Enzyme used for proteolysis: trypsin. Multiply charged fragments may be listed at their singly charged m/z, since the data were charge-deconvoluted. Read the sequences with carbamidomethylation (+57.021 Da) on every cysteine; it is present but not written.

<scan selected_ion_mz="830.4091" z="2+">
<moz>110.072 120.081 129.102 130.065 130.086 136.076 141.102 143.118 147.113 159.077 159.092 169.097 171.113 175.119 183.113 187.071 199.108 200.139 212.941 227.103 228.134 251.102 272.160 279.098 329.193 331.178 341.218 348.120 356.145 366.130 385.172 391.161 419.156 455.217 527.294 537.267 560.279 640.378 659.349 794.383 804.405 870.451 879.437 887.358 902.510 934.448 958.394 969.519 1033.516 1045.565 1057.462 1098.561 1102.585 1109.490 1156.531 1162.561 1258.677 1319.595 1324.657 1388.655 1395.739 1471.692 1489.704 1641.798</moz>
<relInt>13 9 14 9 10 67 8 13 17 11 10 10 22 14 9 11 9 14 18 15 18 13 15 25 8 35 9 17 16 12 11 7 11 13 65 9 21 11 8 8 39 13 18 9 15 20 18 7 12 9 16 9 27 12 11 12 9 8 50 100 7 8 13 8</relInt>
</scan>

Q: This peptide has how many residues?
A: 15 residues in total.

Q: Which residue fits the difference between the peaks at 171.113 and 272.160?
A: Difference 101.047, in line with threonine (T) (residue mass 101.048).

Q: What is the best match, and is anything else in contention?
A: GLTPEEVM(+15.99)M(+15.99)LPTGPR
Match confidence: near certain, 99%
Other candidates: nothing close

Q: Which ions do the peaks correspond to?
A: 1388.66 is b13, 527.29 is y5, 1324.66 is y12-CH4SO, 171.11 is b2, 934.45 is y8, 356.15 is internal PEE, 272.16 is b3, 175.12 is y1, 870.45 is y8-CH4SO, 1489.70 is y13, 143.12 is a2, 455.22 is internal PEEV, 1033.52 is y9, 1162.56 is y10, 640.38 is y6, 1098.56 is y10-CH4SO, 329.19 is y3, 1471.69 is y13-H2O, 969.52 is y9-CH4SO

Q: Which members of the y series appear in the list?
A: y1, y3, y5, y6, y8, y9, y10 and y13.

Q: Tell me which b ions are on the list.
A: b2, b3 and b13.

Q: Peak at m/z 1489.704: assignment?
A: m/z 1489.704 is due to y13, that is, the last 13 residues (TPEEVMMLPTGPR), charge 1+.